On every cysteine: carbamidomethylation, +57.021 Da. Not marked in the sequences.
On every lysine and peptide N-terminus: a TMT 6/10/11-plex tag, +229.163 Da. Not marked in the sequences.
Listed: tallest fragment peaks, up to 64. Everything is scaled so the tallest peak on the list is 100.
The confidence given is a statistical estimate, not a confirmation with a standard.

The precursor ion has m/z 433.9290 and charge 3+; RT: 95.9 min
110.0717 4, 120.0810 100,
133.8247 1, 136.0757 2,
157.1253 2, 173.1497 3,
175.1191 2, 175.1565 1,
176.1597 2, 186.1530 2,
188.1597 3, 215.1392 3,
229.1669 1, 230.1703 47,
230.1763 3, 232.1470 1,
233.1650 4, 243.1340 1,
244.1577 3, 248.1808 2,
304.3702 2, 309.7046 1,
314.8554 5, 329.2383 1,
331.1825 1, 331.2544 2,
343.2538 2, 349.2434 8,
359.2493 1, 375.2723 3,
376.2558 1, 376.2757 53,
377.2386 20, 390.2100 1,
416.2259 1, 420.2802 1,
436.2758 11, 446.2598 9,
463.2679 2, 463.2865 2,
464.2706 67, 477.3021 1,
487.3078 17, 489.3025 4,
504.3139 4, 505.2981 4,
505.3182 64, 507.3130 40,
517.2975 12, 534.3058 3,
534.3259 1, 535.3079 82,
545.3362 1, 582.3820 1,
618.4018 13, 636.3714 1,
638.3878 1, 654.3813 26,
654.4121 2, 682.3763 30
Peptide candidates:
1. FSAFLEK (almost certain, 99%)
Modified residues: only the fixed ones; Molecular formula: C57[13C]8H100N10[15N]2O15; Precursor error: +0.9 ppm; Explained intensity: 88%; Bond coverage: 6 of 6; Source protein: Glycogen phosphorylase, brain form (PYGB, P11216); Protein positions: 546-552; Order taken from the database: none
Assigned peaks: 120.0810: immonium F; 215.1392: LE-CO internal; 230.1703: cleaved tag; 243.1340: LE internal; 244.1577: y2-H2O++; 309.7046: y3++; 349.2434: a1; 359.2493: y1-NH3; 376.2757: y1; 377.2386: b1; 436.2758: a2; 446.2598: b2-H2O; 464.2706: b2; 487.3078: y2-H2O; 505.3182: y2; 507.3130: a3; 517.2975: b3-H2O; 535.3079: b3; 618.4018: y3; 654.3813: a4; 682.3763: b4

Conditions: This one is from Homo sapiens. Enzymatic digestion was performed using trypsin. The spectra come from Q Exactive HF, and fragmentation was by HCD.